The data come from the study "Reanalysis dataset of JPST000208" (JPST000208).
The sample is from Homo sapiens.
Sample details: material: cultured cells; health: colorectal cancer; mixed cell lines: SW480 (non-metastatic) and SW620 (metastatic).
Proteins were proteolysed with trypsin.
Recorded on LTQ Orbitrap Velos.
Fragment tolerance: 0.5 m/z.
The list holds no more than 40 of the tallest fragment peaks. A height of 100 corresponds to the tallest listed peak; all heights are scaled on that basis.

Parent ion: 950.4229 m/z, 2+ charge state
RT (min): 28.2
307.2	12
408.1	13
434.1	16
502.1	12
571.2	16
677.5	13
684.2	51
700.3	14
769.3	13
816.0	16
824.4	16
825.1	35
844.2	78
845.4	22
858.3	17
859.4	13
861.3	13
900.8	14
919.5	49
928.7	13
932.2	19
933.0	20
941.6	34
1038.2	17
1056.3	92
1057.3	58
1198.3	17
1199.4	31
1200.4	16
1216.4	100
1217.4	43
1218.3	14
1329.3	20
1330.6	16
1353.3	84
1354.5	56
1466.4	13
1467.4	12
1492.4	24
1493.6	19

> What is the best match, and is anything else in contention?
1) AYQALHC[Carbamidomethyl]PTGTEYTC[Carbamidomethyl]K (secure)

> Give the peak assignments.
307.2 (y2), 408.1 (y3), 434.1 (b4), 571.2 (y4), 677.5 (y11++), 684.2 (b6), 700.3 (y5), 769.3 (y13++), 824.4 (y14-H2O++), 844.2 (b7), 845.4 (b7 M+1), 858.3 (y7), 941.6 (precursor-H2O++), 1038.2 (y9-H2O), 1056.3 (y9), 1057.3 (y9 M+1), 1198.3 (y10-H2O), 1216.4 (y10), 1217.4 (y10 M+1), 1329.3 (b12), 1353.3 (y11), 1466.4 (y12), 1467.4 (y12 M+1), 1492.4 (b13), 1493.6 (b13 M+1)

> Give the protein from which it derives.
Tribbles homolog 3 (TRIB3, Q96RU7), residues 82 to 97.

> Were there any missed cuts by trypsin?
No.

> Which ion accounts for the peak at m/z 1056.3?
Ion y9 is the peak at m/z 1056.3: the last 9 residues (PTGTEYTCK), charge 1+.

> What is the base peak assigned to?
It is y10 at m/z 1216.4: the last 10 residues (CPTGTEYTCK), charge 1+.